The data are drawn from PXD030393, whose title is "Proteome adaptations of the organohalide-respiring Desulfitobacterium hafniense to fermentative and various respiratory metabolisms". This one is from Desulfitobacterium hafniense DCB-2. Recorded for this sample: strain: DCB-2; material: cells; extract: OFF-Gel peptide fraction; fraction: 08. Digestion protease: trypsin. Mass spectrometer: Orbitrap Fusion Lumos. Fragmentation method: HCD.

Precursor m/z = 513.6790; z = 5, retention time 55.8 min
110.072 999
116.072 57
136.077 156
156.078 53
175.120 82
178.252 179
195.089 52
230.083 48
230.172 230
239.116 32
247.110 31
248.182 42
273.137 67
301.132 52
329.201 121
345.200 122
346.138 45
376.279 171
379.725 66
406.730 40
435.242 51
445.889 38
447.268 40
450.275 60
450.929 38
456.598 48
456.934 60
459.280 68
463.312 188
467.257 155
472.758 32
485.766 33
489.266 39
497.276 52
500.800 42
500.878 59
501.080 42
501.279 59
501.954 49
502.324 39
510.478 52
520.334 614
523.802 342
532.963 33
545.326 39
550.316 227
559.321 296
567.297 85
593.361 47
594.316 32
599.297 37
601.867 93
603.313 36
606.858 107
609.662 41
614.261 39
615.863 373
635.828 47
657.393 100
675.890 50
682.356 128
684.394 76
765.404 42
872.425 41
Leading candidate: not identified